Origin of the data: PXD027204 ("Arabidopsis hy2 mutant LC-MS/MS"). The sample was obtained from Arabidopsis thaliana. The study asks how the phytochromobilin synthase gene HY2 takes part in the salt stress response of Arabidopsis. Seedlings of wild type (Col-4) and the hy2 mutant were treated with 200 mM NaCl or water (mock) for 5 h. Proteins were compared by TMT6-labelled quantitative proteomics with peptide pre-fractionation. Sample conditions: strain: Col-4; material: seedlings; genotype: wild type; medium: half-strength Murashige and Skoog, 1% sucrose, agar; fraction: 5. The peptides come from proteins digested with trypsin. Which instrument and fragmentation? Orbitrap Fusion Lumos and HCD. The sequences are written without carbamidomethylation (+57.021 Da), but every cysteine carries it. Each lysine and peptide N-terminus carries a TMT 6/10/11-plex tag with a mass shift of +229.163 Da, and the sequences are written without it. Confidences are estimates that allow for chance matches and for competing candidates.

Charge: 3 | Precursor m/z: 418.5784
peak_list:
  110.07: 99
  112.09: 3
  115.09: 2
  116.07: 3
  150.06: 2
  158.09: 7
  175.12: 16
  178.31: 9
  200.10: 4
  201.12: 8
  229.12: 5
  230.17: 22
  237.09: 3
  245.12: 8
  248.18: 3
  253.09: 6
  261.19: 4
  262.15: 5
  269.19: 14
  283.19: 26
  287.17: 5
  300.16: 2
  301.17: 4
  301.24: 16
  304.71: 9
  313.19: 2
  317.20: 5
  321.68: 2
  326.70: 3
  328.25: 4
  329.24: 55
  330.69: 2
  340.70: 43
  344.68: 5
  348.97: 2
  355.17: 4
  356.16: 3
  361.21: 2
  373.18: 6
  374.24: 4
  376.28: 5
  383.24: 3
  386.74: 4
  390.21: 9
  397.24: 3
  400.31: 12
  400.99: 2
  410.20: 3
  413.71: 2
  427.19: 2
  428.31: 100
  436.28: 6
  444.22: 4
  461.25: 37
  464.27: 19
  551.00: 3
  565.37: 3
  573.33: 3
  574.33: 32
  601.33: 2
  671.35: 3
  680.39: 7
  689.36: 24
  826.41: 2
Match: VVHDLAQSR - near certain
Mods: only the fixed ones | Elemental formula: C51[13C]4H93N16[15N]O16 | Precursor error: +3.4 ppm | Share of listed intensity explained: 80% | Cleavages seen: 8 of 8 | Stretches of unproven order: none
Explained peaks: 175.12 [y1]; 262.15 [y2]; 390.21 [y3]; 461.25 [y4]; 574.33 [y5]; 689.36 [y6]; 826.41 [y7]; 413.71 [y7++]; 329.24 [b1]; 428.31 [b2]; 565.37 [b3]; 283.19 [b3++]; 680.39 [b4]; 340.70 [b4++]; 397.24 [b5++]; 158.09 [y1-NH3]; 245.12 [y2-NH3]; 373.18 [y3-NH3]; 444.22 [y4-NH3]; 671.35 [y6-H2O]; 301.24 [a1]; 400.31 [a2]; 200.10 [internal AQ]; 201.12 [internal DL-CO]; 229.12 [internal DL]; 253.09 [internal HD]; 300.16 [internal DLA]; 313.19 [internal LAQ]; 110.07 [immonium H]; 112.09 [immonium R-NH3]; 230.17 [whole tag]